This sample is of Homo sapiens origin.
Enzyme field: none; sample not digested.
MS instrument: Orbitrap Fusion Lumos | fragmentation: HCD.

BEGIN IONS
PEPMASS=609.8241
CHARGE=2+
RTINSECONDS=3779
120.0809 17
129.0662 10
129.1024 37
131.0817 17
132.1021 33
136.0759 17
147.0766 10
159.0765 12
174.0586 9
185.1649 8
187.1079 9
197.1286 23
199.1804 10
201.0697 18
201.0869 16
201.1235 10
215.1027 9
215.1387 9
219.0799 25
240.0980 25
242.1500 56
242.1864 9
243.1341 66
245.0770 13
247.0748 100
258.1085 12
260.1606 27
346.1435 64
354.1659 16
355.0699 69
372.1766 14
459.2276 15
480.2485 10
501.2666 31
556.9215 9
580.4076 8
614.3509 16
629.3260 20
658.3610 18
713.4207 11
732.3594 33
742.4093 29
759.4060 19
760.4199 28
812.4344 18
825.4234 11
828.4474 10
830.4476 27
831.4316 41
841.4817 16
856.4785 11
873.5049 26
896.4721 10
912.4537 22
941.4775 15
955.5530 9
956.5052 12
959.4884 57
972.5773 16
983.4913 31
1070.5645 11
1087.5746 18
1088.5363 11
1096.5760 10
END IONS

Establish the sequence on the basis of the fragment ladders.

With a charge of 2+, the precursor at m/z 609.8241 amounts to 1217.634 Da as a neutral molecule.

y series, reading in from the C-terminus, initial value water plus a proton (19.018):
y1 132.1021: +113.0843 = L/I
y2 260.1606: +128.0585 = Q
y(n) 760.4199: +500.2593 = unidentified residues
y(n) 873.5049: +113.0850 = L/I
y(n) 972.5773: +99.0724 = V
Last y -> MH+ (whole peptide): 246.06 = a gap that may be D + M (this step gives no order)

b ions read from the N-terminal end; the starting point is a proton (1.007):
b2 247.0748: +246.0675 = a gap that may be D + M (this step gives no order)
b3 346.1435: +99.0687 = V
b4 459.2276: +113.0841 = L/I
b6 658.3610: +199.1334 = a gap that may be A + K (this step gives no order)
b7 759.4060: +101.0450 = T
b8 830.4476: +71.0416 = A
b9 959.4884: +129.0408 = E
The last b ion falls 241.14 short of MH+ minus water, which corresponds to a gap that may be L/I + Q (this step gives no order)

From these steps alone: [gap 246.0675]VL[gap 199.1334]TAEQL. L is written for L/I.

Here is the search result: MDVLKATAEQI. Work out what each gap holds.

- MD: calculated 246.067, observed 246.0675
- KA: calculated 199.132, observed 199.1334
The whole peptide comes to 1217.633 Da, against 1217.634 measured.

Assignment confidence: 99%
Ion assignments: 132.1021 [y1], 187.1079 [int(DV-CO)], 201.0869 [int(AE)], 215.1027 [int(DV)], 219.0799 [a2], 240.0980 [int(EQ-H2O)], 242.1500 [y2-H2O], 242.1864 [int(LK)], 243.1341 [y2-NH3], 247.0748 [b2], 258.1085 [int(EQ)], 260.1606 [y2], 346.1435 [b3], 372.1766 [y3-NH3], 459.2276 [b4], 480.2485 [b9^2], 658.3610 [b6], 742.4093 [y7-H2O], 759.4060 [b7], 760.4199 [y7], 812.4344 [b8-H2O], 830.4476 [b8], 856.4785 [y8-NH3], 873.5049 [y8], 941.4775 [b9-H2O], 955.5530 [y9-NH3], 959.4884 [b9], 972.5773 [y9], 1070.5645 [y10-NH3]